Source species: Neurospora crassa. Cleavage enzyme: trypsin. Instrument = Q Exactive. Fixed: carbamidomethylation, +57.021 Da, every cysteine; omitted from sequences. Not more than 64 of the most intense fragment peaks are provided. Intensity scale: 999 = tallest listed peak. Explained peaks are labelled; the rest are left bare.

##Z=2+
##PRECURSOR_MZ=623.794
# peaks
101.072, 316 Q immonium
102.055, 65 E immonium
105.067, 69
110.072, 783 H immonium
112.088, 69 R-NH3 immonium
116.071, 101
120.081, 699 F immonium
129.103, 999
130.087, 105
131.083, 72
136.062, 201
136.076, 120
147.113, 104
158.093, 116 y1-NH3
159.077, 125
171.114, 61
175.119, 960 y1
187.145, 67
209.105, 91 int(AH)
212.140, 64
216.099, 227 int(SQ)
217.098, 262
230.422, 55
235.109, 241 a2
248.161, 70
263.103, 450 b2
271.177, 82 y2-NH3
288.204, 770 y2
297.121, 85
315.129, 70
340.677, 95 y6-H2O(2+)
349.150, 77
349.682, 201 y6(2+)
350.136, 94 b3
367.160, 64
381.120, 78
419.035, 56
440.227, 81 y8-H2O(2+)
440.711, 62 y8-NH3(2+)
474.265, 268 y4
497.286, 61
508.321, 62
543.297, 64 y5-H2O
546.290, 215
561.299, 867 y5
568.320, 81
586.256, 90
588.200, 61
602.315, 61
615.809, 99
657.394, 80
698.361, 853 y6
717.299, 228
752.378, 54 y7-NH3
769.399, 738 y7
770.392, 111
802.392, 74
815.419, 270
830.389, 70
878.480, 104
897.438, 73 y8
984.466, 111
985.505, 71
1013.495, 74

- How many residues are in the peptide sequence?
  It contains 11 residues.

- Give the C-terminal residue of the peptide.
  The residue is arginine (R).

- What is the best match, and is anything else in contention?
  {"FDSQAHSGEIR": 0.99}

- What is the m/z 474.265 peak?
  m/z 474.265 is identified as y4, representing the last 4 residues (GEIR), charge 1+.

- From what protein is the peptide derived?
  WD repeat containing protein 57 (NCU09843, Q7S0G9), residues 97 to 107.

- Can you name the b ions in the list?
  b2 and b3.